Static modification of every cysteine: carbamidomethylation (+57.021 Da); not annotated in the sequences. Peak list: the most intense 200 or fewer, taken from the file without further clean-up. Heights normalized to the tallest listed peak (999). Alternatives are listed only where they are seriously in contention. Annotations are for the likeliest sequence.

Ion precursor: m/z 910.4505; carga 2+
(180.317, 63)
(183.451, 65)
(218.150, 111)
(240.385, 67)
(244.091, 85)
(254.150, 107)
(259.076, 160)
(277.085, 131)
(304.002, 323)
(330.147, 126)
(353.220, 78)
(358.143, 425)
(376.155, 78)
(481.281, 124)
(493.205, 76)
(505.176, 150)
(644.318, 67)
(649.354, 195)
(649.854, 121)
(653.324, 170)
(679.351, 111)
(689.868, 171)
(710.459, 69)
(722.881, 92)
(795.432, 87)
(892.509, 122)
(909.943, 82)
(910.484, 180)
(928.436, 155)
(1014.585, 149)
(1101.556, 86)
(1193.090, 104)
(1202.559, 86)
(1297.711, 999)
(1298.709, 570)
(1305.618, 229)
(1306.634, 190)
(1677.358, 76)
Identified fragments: 1014.585 (y9); 1297.711 (y12); 649.354 (y12^2+); 722.881 (y13^2+); 277.085 (b2); 376.155 (b3); 710.459 (y6-NH3); 259.076 (b2-H2O); 358.143 (b3-H2O); 505.176 (b4-H2O); 649.854 (y12^2+ 13C); 1298.709 (y12 13C)
Peptide call: EM(ox)VM(ox)PGEDTAVNLILR [90%]
Modifications: oxidation on M2 and oxidation on M4; Error: +0.5 ppm; Cleavages seen: 4 of 15; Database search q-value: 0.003; Protein match: Elongation factor Tu (tufm, Q5BJ17); Protein positions: 391-406; Organism: Danio rerio; Measured neutral mass: 1818.886 Da; Order taken from the database: E1-M2, P5-E7, D8-R16

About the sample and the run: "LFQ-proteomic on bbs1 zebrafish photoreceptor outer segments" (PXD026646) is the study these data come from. Organism: Danio rerio. Recorded for this sample: material: photoreceptor outer segments (retina); genotype: bbs1 knockout; time: adult, 5 months; extract: sucrose gradient enriched outer segments. The protein sample was treated with trypsin for digestion. Acquisition: HCD on Q Exactive HF.